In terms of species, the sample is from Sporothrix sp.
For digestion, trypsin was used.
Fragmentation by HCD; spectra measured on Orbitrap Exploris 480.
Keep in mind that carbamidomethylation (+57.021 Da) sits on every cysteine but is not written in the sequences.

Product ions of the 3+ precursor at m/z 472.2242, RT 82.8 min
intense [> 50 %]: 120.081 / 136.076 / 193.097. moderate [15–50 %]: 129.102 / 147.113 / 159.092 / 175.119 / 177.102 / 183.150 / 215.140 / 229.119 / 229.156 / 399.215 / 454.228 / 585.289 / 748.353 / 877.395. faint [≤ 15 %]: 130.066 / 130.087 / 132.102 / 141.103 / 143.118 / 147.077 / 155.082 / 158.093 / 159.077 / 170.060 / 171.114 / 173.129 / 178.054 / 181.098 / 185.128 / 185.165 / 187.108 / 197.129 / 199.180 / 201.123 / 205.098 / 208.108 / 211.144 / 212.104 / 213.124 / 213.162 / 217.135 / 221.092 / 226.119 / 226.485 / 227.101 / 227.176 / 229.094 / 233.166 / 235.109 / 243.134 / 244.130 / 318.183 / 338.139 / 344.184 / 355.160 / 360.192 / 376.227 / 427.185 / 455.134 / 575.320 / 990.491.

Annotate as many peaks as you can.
[(175.12, "y1 +R"), (399.22, "y3 +SH"), (585.29, "y4 +W"), (748.35, "y5 +Y"), (877.40, "y6 +E"), (990.49, "y7 +I"), (221.09, "b2 +GY"), (158.09, "y1-NH3"), (193.10, "a2"), (177.10, "internal GF-CO"), (205.10, "internal GF"), (215.14, "internal IE-CO"), (243.13, "internal IE"), (318.18, "internal GFI"), (120.08, "imm. F"), (136.08, "imm. Y"), (159.09, "imm. W")]

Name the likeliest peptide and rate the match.
GYGFIEYWSHR
Probability correct: 0.99

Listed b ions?
b2.